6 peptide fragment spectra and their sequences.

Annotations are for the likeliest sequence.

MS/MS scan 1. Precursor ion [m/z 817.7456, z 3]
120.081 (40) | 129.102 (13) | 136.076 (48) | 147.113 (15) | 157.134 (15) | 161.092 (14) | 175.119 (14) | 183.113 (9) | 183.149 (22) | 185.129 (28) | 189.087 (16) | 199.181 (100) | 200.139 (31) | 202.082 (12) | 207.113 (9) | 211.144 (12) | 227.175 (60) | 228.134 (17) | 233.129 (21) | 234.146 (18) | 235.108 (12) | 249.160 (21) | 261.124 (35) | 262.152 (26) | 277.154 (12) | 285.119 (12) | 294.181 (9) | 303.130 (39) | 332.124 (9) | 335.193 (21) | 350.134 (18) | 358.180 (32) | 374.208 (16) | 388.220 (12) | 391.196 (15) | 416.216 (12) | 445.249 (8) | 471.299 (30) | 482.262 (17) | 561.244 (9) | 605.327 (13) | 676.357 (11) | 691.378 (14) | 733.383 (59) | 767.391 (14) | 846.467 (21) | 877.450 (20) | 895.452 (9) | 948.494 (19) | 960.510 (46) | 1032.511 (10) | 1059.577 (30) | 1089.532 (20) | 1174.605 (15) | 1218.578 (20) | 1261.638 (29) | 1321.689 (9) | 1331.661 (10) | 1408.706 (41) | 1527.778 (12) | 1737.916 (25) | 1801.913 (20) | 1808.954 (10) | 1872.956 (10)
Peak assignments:
* 147.11 = y1
* 234.15 = y2
* 335.19 = y3
* 482.26 = y4
* 767.39 = y7
* 895.45 = y8
* 1032.51 = y9
* 1089.53 = y10
* 1218.58 = y11
* 1331.66 = y12
* 1801.91 = y16
* 1872.96 = y17
* 189.09 = b2
* 303.13 = b3
* 416.22 = b4
* 129.10 = y1-H2O
* 877.45 = y8-H2O
* 1527.78 = y14-CH4SO
* 1737.92 = y16-CH4SO
* 1808.95 = y17-CH4SO
* 285.12 = b3-H2O
* 161.09 = a2
* 388.22 = a4
* 358.18 = int(PIM[Oxidation])
* 391.20 = int(NLY)
* 120.08 = immonium F
* 136.08 = immonium Y
Putative peptide: TSNLYAPIM[Oxidation]LLEGHQGEVFTSK (near certain, 99%)
PTMs: oxidation on M9
Monoisotopic mass: 2450.2152 Da
Matched intensity: 37%
Backbone bonds with an ion: 15 of 21
Measured neutral mass: 2450.215 Da
Residues the ladder does not order: T1-S2, P7-L10, G16-V18

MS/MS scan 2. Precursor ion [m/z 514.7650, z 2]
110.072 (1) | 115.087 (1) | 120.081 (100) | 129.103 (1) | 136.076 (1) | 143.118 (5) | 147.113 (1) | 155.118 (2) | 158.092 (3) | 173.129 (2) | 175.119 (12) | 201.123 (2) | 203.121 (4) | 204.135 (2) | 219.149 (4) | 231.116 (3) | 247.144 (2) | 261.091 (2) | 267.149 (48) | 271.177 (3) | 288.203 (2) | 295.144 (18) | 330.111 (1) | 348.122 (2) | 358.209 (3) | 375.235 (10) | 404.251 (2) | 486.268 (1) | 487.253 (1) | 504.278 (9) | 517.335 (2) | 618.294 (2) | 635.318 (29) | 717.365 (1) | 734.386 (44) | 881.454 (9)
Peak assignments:
* 175.12 = y1
* 288.20 = y2
* 375.24 = y3
* 504.28 = y4
* 635.32 = y5
* 734.39 = y6
* 881.45 = y7
* 295.14 = b2
* 158.09 = y1-NH3
* 271.18 = y2-NH3
* 358.21 = y3-NH3
* 486.27 = y4-H2O
* 487.25 = y4-NH3
* 618.29 = y5-NH3
* 717.37 = y6-NH3
* 267.15 = a2
* 173.13 = int(SL-CO)
* 201.12 = int(SL)
* 203.12 = int(VM-CO)
* 219.15 = int(FV-CO)
* 231.12 = int(VM)
* 247.14 = int(FV)
* 261.09 = int(ME)
* 330.11 = int(MES-H2O)
* 348.12 = int(MES)
* 120.08 = immonium F
Putative peptide: FFVMESLR (near certain, 99%)
PTMs: none
Monoisotopic mass: 1027.5161 Da
Matched intensity: 95%
Backbone bonds with an ion: 7 of 7
Measured neutral mass: 1027.515 Da
Residues the ladder does not order: none

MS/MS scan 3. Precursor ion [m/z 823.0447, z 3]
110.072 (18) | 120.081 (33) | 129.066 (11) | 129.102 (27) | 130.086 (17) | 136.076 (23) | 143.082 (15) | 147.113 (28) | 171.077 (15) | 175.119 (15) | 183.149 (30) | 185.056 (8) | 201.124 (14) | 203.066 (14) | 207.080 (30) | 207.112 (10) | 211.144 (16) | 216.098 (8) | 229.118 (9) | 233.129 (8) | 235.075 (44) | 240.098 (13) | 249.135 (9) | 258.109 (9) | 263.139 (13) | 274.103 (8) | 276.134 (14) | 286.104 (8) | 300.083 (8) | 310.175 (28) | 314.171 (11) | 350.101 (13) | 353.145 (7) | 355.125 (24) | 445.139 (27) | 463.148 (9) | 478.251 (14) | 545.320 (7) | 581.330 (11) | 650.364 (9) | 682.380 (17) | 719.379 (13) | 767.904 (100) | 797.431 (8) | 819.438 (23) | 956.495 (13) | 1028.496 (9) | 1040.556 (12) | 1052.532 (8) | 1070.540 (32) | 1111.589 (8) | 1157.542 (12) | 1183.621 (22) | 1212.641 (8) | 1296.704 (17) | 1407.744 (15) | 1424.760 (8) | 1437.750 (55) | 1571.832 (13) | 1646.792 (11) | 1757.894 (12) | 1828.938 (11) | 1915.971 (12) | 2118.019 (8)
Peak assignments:
* 147.11 = y1
* 310.18 = y2
* 581.33 = y5
* 682.38 = y6
* 819.44 = y7
* 956.50 = y8
* 1070.54 = y9
* 1183.62 = y10
* 1296.70 = y11
* 1424.76 = y12
* 1571.83 = y13
* 1757.89 = y15
* 1828.94 = y16
* 1915.97 = y17
* 2118.02 = y19
* 235.08 = b2
* 350.10 = b3
* 129.10 = y1-H2O
* 130.09 = y1-NH3
* 1052.53 = y9-H2O
* 1407.74 = y12-NH3
* 171.08 = b2-CH4SO
* 286.10 = b3-CH4SO
* 207.08 = a2
* 185.06 = int(SD-H2O)
* 203.07 = int(SD)
* 258.11 = int(ADA)
* 274.10 = int(DSA)
* 276.13 = int(FQ)
* 110.07 = immonium H
* 120.08 = immonium F
* 136.08 = immonium Y
Putative peptide: M[Oxidation]SDSDSADAFQLINHHTGTLYK (near certain, 99%)
PTMs: oxidation on M1
Monoisotopic mass: 2466.1122 Da
Matched intensity: 51%
Backbone bonds with an ion: 16 of 21
Measured neutral mass: 2466.112 Da
Residues the ladder does not order: M1-S2, S4-D5, D8-A9, G18-L20

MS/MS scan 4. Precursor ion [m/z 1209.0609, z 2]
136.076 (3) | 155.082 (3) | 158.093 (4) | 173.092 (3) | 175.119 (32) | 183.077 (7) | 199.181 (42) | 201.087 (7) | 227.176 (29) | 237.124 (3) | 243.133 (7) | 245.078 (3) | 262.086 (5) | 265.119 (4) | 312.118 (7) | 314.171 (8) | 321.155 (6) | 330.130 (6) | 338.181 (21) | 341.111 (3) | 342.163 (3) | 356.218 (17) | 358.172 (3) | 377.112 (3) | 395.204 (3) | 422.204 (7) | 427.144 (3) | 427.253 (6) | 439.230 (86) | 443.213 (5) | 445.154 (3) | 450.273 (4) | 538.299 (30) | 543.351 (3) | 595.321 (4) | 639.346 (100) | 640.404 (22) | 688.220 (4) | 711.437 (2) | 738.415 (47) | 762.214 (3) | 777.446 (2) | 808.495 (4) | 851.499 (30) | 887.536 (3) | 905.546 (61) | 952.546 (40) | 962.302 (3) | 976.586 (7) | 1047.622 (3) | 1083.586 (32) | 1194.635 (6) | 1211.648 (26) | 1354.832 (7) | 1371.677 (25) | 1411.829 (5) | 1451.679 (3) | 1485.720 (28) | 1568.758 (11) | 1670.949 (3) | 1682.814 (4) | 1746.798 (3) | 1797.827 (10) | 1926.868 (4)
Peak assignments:
* 175.12 = y1
* 338.18 = y2
* 439.23 = y3
* 538.30 = y4
* 639.35 = y5
* 738.42 = y6
* 851.50 = y7
* 952.55 = y8
* 1083.59 = y9
* 1211.65 = y10
* 1371.68 = y11
* 1485.72 = y12
* 1746.80 = y14
* 227.18 = b2
* 356.22 = b3
* 427.25 = b4
* 158.09 = y1-NH3
* 321.16 = y2-NH3
* 422.20 = y3-NH3
* 1568.76 = y13-CH4SO
* 1797.83 = y15-CH4SO
* 1926.87 = y16-CH4SO
* 199.18 = a2
* 173.09 = int(EA-CO)
* 183.08 = int(EA-H2O)
* 201.09 = int(EA)
* 237.12 = int(TY-CO)
* 243.13 = int(IE)
* 245.08 = int(ED)
* 262.09 = int(NM[Oxidation])
* 265.12 = int(TY)
* 312.12 = int(EAE-H2O)
* 314.17 = int(IEA)
* 330.13 = int(EAE)
* 377.11 = int(DNM[Oxidation])
* 443.21 = int(IEAE)
* 445.15 = int(EAED)
* 136.08 = immonium Y
Putative peptide: LIEAEDNM[Oxidation]NC[Carbamidomethyl]QMTLVTVTYR (near certain, 99%)
PTMs: oxidation on M8 and carbamidomethylation on C10
Monoisotopic mass: 2416.1073 Da
Matched intensity: 81%
Backbone bonds with an ion: 16 of 19
Measured neutral mass: 2416.107 Da
Residues the ladder does not order: E5-D6, N7-M8

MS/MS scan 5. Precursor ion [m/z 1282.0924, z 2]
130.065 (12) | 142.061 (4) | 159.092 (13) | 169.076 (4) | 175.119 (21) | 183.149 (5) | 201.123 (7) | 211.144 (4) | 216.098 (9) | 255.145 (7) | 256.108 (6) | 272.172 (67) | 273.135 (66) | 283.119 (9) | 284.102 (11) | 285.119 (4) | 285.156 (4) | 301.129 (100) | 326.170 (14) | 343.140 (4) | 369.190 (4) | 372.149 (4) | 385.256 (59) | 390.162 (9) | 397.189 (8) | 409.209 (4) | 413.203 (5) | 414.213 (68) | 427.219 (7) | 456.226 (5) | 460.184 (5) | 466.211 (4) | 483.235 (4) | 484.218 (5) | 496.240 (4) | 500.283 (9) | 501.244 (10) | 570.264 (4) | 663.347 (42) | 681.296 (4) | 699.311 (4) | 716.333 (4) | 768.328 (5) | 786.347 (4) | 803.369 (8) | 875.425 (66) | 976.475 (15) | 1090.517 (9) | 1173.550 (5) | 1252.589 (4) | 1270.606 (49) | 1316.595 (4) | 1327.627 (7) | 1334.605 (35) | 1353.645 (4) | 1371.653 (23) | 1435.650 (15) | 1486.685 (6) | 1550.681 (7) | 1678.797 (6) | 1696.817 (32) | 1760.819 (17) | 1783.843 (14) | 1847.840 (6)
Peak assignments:
* 175.12 = y1
* 272.17 = y2
* 385.26 = y3
* 500.28 = y4
* 663.35 = y5
* 875.43 = y7
* 976.48 = y8
* 1090.52 = y9
* 1334.61 = y11
* 1435.65 = y12
* 1550.68 = y13
* 1760.82 = y15
* 1847.84 = y16
* 301.13 = b2
* 414.21 = b3
* 501.24 = b4
* 716.33 = b6
* 803.37 = b7
* 255.15 = y2-NH3
* 1173.55 = y10-CH4SO
* 1270.61 = y11-CH4SO
* 1316.60 = y11-H2O
* 1371.65 = y12-CH4SO
* 1486.69 = y13-CH4SO
* 1696.82 = y15-CH4SO
* 1783.84 = y16-CH4SO
* 283.12 = b2-H2O
* 284.10 = b2-NH3
* 397.19 = b3-NH3
* 483.24 = b4-H2O
* 484.22 = b4-NH3
* 570.26 = b5-H2O
* 699.31 = b6-NH3
* 786.35 = b7-NH3
* 273.14 = a2
* 183.15 = int(PL-CO)
* 201.12 = int(IS)
* 211.14 = int(PL)
* 216.10 = int(SQ)
* 326.17 = int(PLD)
* 390.16 = int(SSQS)
* 413.20 = int(SPLD)
* 427.22 = int(PLDT)
* 460.18 = int(TPM[Oxidation]N)
* 159.09 = immonium W
Putative peptide: NWISSQSPLDTPM[Oxidation]NTPDYDIPR (near certain, 99%)
PTMs: oxidation on M13
Monoisotopic mass: 2562.1697 Da
Matched intensity: 91%
Backbone bonds with an ion: 16 of 21
Measured neutral mass: 2562.170 Da
Residues the ladder does not order: N1-W2, S5-Q6, P8-L9, P12-M13, P16-D17

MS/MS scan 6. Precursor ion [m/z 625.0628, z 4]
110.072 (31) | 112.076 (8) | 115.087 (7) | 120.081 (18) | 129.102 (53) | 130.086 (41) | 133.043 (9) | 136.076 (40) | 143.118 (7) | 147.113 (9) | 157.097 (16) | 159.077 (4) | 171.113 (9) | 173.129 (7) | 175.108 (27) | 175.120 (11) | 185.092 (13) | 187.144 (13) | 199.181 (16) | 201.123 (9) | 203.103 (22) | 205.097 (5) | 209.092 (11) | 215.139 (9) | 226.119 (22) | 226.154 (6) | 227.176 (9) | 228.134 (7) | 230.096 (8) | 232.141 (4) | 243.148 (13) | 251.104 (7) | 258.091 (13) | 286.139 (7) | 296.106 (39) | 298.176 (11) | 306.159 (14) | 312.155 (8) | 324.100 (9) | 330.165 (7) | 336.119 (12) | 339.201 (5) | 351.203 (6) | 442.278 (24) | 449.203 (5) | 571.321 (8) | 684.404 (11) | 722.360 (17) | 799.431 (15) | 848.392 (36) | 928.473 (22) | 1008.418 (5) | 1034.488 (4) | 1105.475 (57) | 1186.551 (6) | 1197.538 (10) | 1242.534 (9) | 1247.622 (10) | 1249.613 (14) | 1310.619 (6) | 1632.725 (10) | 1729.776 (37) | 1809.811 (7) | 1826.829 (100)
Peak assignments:
* 175.12 = y1
* 306.16 = y2
* 848.39 = y7
* 1008.42 = y8
* 1105.48 = y9
* 1242.53 = y10
* 1632.73 = y14
* 1729.78 = y15
* 1826.83 = y16
* 203.10 = b2
* 1809.81 = y16-NH3
* 185.09 = b2-H2O
* 298.18 = b3-H2O
* 175.11 = a2
* 129.10 = int(GV-CO)
* 157.10 = int(GV)
* 187.14 = int(TI-CO)
* 199.18 = int(IL-CO)
* 215.14 = int(TI)
* 226.15 = int(KP)
* 227.18 = int(IL)
* 228.13 = int(LN)
* 230.10 = int(PC[Carbamidomethyl]-CO)
* 258.09 = int(PC[Carbamidomethyl])
* 351.20 = int(PPGV)
* 110.07 = immonium H
* 120.08 = immonium F
* 133.04 = immonium C(cam)
Putative peptide: TTILNKPPGVSFHPC[Carbamidomethyl]PTTNEMR (very likely, 90%)
PTMs: carbamidomethylation on C15
Monoisotopic mass: 2496.2253 Da
Matched intensity: 56%
Backbone bonds with an ion: 10 of 21
Measured neutral mass: 2496.222 Da
Residues the ladder does not order: I3-K6, G9-F12, P16-E20

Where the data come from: The study's record names Spodoptera frugiperda and Trichoplusia ni. Digest: trypsin. Fragment m/z values are singly charged equivalents where a charge could be assigned, and as recorded otherwise.